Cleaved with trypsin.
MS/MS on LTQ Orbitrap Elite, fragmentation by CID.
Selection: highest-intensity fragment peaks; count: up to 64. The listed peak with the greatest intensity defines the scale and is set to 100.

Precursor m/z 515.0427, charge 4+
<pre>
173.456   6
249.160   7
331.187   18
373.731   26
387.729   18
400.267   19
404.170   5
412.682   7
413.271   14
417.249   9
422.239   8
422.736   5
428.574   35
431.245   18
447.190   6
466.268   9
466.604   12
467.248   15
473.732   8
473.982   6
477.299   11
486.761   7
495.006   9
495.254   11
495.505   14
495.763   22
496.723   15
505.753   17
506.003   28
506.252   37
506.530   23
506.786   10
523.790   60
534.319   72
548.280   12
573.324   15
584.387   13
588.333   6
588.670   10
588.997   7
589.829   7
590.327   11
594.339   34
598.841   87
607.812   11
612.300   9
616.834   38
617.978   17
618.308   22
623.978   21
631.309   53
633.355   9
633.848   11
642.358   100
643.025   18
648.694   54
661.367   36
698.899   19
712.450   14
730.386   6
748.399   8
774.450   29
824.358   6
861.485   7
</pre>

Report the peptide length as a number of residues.
A total of 17 residues.

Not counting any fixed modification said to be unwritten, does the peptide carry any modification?
No, nothing to report.

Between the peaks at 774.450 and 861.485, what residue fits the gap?
Observed 87.035, residue mass 87.032, matched to serine (S).

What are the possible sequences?
LYRLDLSENQIQAIPRK (confidence 99%)

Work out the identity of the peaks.
y(11)++ (642.358) | y(10)++ (598.841) | y(9)++ (534.319) | y(16)+++ (648.694) | b(5) (661.367) | y(11)+++ (428.574) | y(15)+++ (594.339) | b(6) (774.450) | b(8)++ (495.763) | y(3) (400.267) | y(12)++ (698.899) | b(7)++ (431.245) | b(6)++ (387.729) | b(5)++ (331.187) | y(7)++ (413.271) | y(6) (712.450) | y(5) (584.387) | int. YRLD (548.280) | y(12)+++ iso1 (466.604) | y(10)-NH3++ (590.327) | y(11)-NH3++ (633.848) | y(8)++ (477.299) | b(10)-H2O++ (607.812) | y(12)+++ (466.268) | y(11)-H2O++ (633.355) | b(7)-H2O++ (422.239) | a(2) (249.160) | b(7) (861.485) | b(8)-H2O++ (486.761) | b(7)-NH3++ (422.736)

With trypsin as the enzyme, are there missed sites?
n = 2; after R3 and R16.

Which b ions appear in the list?
b5, b6, b7 and b8.

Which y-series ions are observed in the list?
y3, y5, y6, y7, y8, y9, y10, y11, y12, y15 and y16.

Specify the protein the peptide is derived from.
Slit homolog 2 protein (Slit2, Q9R1B9), residues 129 to 145.